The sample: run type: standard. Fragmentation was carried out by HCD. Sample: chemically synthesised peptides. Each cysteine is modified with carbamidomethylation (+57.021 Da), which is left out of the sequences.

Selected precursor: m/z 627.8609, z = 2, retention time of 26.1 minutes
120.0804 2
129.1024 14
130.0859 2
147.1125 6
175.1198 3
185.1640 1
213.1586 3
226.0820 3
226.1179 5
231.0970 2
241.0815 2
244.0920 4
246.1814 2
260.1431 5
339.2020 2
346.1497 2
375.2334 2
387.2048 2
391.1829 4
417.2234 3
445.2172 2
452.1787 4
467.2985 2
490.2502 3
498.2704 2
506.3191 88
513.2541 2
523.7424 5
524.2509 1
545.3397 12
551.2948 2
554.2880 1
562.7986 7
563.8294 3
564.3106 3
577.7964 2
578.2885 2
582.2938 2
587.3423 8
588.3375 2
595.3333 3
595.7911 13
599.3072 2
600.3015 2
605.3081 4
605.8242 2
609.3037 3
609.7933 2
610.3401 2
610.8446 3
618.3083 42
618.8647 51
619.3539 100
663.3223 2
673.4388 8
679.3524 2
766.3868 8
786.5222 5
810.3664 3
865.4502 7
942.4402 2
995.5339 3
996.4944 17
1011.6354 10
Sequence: QDPQLKGIVTR
Reliability: almost certain, 99%
Formula: C54H95N17O17
Calculated monoisotopic mass: 1253.7092 Da
Intensity explained: 60%
Marked peaks: 619.3539 p-NH3++ | 506.3191 y9++ | 618.8647 p-H2O++ | 545.3397 y5 | 1011.6354 y9 | 673.4388 y6 | 786.5222 y7 | 226.1179 internal PQ | 244.0920 b2 | 452.1787 b4-NH3 | 175.1198 y1 | 226.0820 b2-H2O | 213.1586 internal IV | 563.8294 y10++ | 375.2334 y3 | 582.2938 b5 | 339.2020 internal PQL | 467.2985 internal PQLK | 185.1640 internal IV-CO